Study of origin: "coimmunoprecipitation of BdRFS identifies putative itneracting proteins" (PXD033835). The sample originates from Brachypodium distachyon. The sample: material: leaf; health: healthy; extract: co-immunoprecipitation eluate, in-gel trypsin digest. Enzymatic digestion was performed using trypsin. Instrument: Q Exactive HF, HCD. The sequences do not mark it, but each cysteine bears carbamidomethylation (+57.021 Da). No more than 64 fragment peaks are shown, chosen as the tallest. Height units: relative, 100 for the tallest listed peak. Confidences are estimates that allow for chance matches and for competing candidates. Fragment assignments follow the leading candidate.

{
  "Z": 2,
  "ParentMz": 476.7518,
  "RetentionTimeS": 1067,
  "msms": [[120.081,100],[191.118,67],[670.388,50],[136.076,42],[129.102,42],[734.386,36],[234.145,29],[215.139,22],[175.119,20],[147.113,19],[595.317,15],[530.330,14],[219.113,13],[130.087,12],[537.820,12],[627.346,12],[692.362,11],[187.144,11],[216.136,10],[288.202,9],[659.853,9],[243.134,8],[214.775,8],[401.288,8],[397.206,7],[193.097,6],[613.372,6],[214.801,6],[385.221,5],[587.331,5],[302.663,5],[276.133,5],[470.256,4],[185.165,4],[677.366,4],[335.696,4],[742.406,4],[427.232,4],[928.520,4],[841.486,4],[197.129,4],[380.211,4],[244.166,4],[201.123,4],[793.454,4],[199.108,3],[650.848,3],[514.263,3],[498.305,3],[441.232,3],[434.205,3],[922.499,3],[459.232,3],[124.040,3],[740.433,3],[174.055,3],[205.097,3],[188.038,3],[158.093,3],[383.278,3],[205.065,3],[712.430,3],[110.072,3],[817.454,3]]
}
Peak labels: 120.08 (Imm-F), 158.09 (y1-NH3), 175.12 (y1), 191.12 (a2), 219.11 (b2), 276.13 (b3), 288.20 (y2), 383.28 (y3-H2O), 401.29 (y3), 441.23 (y7++), 530.33 (y4), 613.37 (y5-CH4SO), 670.39 (y6-CH4SO), 677.37 (y5), 734.39 (y6), 817.45 (y7-CH4SO)
Candidate: AFGM(ox)ELLR
Confidence: high, 99%
Modifications: oxidation on M4
Elemental formula: C42H69N11O12S
Calculated monoisotopic mass: 951.4848 Da
Error: +4.5 ppm
Bond coverage: 7 of 7
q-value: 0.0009
Measured neutral mass: 951.489 Da
Order taken from the database: none